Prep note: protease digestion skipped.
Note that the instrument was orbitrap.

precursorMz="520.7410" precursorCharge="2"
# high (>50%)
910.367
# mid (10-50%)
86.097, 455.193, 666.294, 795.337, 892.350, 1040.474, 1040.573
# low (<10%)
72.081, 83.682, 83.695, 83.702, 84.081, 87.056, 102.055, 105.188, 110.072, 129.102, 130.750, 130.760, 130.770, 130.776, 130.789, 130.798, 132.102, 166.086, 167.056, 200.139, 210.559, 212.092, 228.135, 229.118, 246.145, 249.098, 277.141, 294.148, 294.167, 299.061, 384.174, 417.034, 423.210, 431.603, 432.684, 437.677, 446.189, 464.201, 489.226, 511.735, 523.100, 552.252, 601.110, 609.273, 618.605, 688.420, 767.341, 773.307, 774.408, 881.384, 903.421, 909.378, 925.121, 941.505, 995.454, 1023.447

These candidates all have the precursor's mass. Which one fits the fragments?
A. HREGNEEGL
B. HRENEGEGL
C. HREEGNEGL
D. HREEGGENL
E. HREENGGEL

D
Per candidate, the matched b and y ions number 6 for A, 7 for B, 9 for C, 12 for D and 9 for E.

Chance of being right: 0.99
Labelled peaks: 86.097 -> imm L/I, 87.056 -> imm N, 102.055 -> imm E, 110.072 -> imm H, 132.102 -> y1, 228.135 -> y2-H2O, 229.118 -> y2-NH3, 246.145 -> y2, 277.141 -> b2-NH3, 294.167 -> b2, 423.210 -> b3, 446.189 -> b8-H2O++, 455.193 -> b8++, 489.226 -> y5, 511.735 -> parent-H2O++, 552.252 -> b4, 609.273 -> b5, 666.294 -> b6, 767.341 -> a7, 795.337 -> b7, 881.384 -> a8, 892.350 -> b8-NH3, 903.421 -> y8, 909.378 -> b8, 1040.474 -> parent